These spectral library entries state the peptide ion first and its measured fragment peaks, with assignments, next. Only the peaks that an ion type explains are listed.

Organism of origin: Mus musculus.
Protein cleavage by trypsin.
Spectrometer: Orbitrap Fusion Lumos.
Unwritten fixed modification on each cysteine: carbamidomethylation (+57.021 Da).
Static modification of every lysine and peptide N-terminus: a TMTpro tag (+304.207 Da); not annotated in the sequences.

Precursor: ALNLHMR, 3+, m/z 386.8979
1. {104.053, 5.3} "immonium M"
2. {110.072, 68.1} "immonium H"
3. {112.088, 5.3} "immonium R-NH3"
4. {157.108, 2.8} "y1-H2O"
5. {158.093, 9.7} "y1-NH3"
6. {175.120, 58.3} "y1"
7. {222.114, 21.6} "y3(2+)"
8. {228.135, 3.9} "int. LN"
9. {251.152, 6.3} "int. LH"
10. {269.109, 9.5} "int. HM"
11. {289.134, 6.0} "y2-NH3"
12. {305.216, 14.2} "intact tag"
13. {306.161, 41.3} "y2"
14. {348.258, 23.9} "a1"
15. {376.253, 100.0} "b1"
16. {382.194, 3.2} "int. LHM"
17. {426.198, 9.0} "y3-NH3"
18. {443.218, 37.6} "y3"
19. {461.342, 4.9} "a2"
20. {489.338, 40.2} "b2"
21. {556.302, 11.0} "y4"
22. {575.387, 5.1} "a3"
23. {603.381, 35.0} "b3"
24. {653.321, 6.7} "y5-NH3"
25. {670.347, 17.9} "y5"
26. {716.472, 2.9} "b4"
27. {766.408, 4.0} "y6-NH3"
28. {783.430, 13.9} "y6"
Confidence: confident, 99%

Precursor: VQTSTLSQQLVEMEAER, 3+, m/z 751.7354
1. {101.071, 41.3} "immonium Q"
2. {158.093, 13.8} "y1-NH3"
3. {175.120, 70.5} "y1"
4. {201.125, 10.4} "int. LS"
5. {216.098, 32.2} "int. SQ"
6. {229.119, 16.8} "int. VE"
7. {261.091, 10.8} "int. EM"
8. {305.216, 14.9} "intact tag"
9. {344.158, 13.5} "int. SQQ"
10. {375.201, 33.7} "y3"
11. {376.290, 10.1} "a1"
12. {404.285, 72.4} "b1"
13. {504.245, 12.5} "y4"
14. {532.343, 67.4} "b2"
15. {633.393, 45.2} "b3"
16. {635.283, 60.0} "y5"
17. {702.419, 37.5} "b4-H2O"
18. {720.427, 38.8} "b4"
19. {746.319, 11.5} "y6-H2O"
20. {764.327, 72.1} "y6"
21. {803.462, 62.9} "b5-H2O"
22. {821.473, 82.6} "b5"
23. {863.394, 100.0} "y7"
24. {916.548, 16.4} "b6-H2O"
25. {934.566, 28.0} "b6"
26. {976.478, 58.7} "y8"
27. {1003.582, 14.3} "b7-H2O"
28. {1021.593, 17.7} "b7"
29. {1086.530, 10.9} "y9-H2O"
30. {1087.526, 13.3} "y9-NH3"
31. {1104.542, 26.1} "y9"
32. {1149.649, 10.4} "b8"
33. {1319.643, 15.0} "y11"
34. {1320.646, 16.7} "y11 isotope"
Confidence: confident, 99%